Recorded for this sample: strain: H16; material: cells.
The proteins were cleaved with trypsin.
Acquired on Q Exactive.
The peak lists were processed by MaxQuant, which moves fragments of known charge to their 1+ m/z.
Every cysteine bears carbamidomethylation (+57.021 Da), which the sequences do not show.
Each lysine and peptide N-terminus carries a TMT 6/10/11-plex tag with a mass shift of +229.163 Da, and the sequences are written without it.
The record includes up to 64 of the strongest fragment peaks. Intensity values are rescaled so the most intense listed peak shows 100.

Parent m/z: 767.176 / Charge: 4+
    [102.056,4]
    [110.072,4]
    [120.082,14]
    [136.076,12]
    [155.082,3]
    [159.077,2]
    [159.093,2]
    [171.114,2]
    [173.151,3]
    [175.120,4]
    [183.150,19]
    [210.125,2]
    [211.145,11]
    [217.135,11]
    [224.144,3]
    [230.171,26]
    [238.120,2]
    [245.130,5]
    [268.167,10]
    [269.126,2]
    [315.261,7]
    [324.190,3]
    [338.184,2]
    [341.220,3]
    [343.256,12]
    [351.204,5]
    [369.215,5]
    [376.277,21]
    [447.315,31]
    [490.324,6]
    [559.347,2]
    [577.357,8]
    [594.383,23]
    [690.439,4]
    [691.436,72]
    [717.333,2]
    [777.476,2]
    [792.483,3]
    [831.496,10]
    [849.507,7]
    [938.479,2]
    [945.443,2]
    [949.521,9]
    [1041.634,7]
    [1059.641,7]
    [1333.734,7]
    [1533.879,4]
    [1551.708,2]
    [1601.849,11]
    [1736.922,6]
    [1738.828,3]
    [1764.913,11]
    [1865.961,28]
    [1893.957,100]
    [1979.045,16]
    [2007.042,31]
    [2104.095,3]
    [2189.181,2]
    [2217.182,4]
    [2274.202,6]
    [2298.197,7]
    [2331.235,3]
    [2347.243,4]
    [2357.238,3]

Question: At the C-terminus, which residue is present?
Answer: The residue is lysine (K).

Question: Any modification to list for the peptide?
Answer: Negative.

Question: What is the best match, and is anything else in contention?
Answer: {"IFSISGDVERPGNYEIPLGTPFAK": "confident"}

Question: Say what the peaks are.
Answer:
  376.277 y1 +K
  447.315 y2 +A
  594.383 y3 +F
  691.436 y4 +P
  792.483 y5 +T
  849.507 y6 +G
  1059.641 y8 +PL
  343.256 b1 +I
  490.324 b2 +F
  577.357 b3 +S
  690.439 b4 +I
  777.476 b5 +S
  949.521 b7 +GD
  1333.734 b10 +VER
  1601.849 b13 +PGN
  1764.913 b14 +Y
  1893.957 b15 +E
  2007.042 b16 +I
  2104.095 b17 +P
  2217.182 b18 +L
  2274.202 b19 +G
  831.496 y6-H2O
  1041.634 y8-H2O
  559.347 b3-H2O
  938.479 b15-H2O++
  2357.238 b20-H2O
  315.261 a1
  1736.922 a14
  1865.961 a15
  1979.045 a16
  2189.181 a18
  155.082 int(PG)
  159.077 int(GT)
  171.114 int(LG)
  183.150 int(IP-CO)
  211.145 int(IP)
  217.135 int(PF-CO)
  245.130 int(PF)
  268.167 int(PLG)
  269.126 int(PGN)
  369.215 int(PLGT)
  102.056 imm. E
  120.082 imm. F
  136.076 imm. Y
  230.171 tag ion

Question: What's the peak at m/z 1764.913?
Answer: m/z 1764.913 is labelled b14, which refers to the first 14 residues (IFSISGDVERPGNY), charge 1+.

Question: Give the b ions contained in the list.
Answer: b1, b2, b3, b4, b5, b7, b10, b13, b14, b15, b16, b17, b18 and b19.

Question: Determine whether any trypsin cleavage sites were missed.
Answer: The peptide contains none.

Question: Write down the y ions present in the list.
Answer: y1, y2, y3, y4, y5, y6 and y8.